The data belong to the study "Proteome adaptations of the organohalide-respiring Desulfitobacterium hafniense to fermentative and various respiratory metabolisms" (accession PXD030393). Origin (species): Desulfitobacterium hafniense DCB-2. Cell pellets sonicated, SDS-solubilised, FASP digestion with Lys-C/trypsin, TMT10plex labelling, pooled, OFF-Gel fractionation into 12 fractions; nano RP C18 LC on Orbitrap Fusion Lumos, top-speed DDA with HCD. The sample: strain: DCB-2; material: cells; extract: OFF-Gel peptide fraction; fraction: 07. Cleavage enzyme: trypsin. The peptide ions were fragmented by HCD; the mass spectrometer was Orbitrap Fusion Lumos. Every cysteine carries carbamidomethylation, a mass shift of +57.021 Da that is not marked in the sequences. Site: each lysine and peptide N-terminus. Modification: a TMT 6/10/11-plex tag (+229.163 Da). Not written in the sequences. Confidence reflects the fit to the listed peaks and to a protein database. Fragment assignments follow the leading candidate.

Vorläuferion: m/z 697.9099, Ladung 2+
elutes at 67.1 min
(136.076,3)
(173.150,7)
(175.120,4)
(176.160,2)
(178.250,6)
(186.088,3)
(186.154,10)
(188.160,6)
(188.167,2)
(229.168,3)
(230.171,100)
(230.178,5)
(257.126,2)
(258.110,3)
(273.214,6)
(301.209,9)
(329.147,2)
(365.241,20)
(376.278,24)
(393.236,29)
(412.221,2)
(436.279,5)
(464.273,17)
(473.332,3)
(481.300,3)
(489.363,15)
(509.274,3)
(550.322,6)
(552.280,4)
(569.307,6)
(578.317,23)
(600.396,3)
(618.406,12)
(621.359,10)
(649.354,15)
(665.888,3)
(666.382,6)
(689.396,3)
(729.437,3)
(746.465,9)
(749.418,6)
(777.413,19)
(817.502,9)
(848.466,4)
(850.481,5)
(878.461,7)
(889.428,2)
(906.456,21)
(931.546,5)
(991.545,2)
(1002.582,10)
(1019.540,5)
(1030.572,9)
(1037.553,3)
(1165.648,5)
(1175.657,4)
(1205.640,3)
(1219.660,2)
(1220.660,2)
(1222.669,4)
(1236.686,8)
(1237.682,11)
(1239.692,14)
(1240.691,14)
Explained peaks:
136.076: immonium Y
186.088: internal AN
230.171: whole tag
257.126: internal ANA
258.110: internal QQ[Deamidated]
329.147: internal AQQ[Deamidated]
365.241: a(1)
376.278: y(1)
393.236: b(1)
436.279: a(2)
464.273: b(2)
489.363: y(2)
550.322: a(3)
578.317: b(3)
600.396: y(3)-18
618.406: y(3)
621.359: a(4)
649.354: b(4)
689.396: p-17^2
729.437: y(4)-17
746.465: y(4)
749.418: a(5)
777.413: b(5)
817.502: y(5)
878.461: a(6)
889.428: b(6)-17
906.456: b(6)
931.546: y(6)
991.545: a(7)
1002.582: y(7)
1019.540: b(7)
ID: YANAQQ[Deamidated]LK 0.99
Molecular formula: C57[13C]8H105N13[15N]2O18
Mass error: +5.8 ppm
Bonds covered: 7 of 7
Taxon: Desulfitobacterium hafniense
Neutral mass: 1393.805 Da
Order not fixed by the main ion series: none